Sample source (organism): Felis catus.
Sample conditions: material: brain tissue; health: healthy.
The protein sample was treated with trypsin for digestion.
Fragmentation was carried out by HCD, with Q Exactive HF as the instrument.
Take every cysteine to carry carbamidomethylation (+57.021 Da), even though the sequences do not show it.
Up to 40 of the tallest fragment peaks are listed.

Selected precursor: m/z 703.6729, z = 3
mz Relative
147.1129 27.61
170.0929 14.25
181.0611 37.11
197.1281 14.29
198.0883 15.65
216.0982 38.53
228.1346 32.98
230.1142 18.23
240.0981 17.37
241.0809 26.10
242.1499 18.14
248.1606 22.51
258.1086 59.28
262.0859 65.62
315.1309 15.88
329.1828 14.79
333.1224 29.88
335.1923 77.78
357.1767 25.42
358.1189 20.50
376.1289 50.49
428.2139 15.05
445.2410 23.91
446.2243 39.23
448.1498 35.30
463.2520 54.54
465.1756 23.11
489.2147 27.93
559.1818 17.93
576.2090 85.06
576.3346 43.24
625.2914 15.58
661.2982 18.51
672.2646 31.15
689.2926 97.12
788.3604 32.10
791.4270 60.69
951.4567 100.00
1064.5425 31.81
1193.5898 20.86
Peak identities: y(1) at 147.1129 | b(2)-CH4SO at 198.0883 | SQ internal at 216.0982 | VQ internal at 228.1346 | QE-CO internal at 230.1142 | QE-H2O internal at 240.0981 | QI internal at 242.1499 | y(2) at 248.1606 | QE internal at 258.1086 | b(2) at 262.0859 | ADQ internal at 315.1309 | SQI internal at 329.1828 | b(3) at 333.1224 | y(3) at 335.1923 | DQI internal at 357.1767 | CSQ-H2O internal at 358.1189 | CSQ internal at 376.1289 | ADQI internal at 428.2139 | y(4)-H2O at 445.2410 | y(4)-NH3 at 446.2243 | b(4) at 448.1498 | y(4) at 463.2520 | ICSQ internal at 489.2147 | b(5)-NH3 at 559.1818 | b(5) at 576.2090 | y(5) at 576.3346 | b(6)-CH4SO at 625.2914 | a(6) at 661.2982 | b(6)-NH3 at 672.2646 | b(6) at 689.2926 | b(7) at 788.3604 | y(7) at 791.4270 | y(8) at 951.4567 | y(9) at 1064.5425 | y(10) at 1193.5898
First choice: NM[+15.9949]ADQIVQEICSQIQSTK
ID confidence: high
Elemental formula: C85H145N25O33S2
Calculated monoisotopic mass: 2107.9878 Da
Matched intensity: 92%
Measured neutral mass: 2107.997 Da
Stretches of unproven order: N1-M2, S12-Q13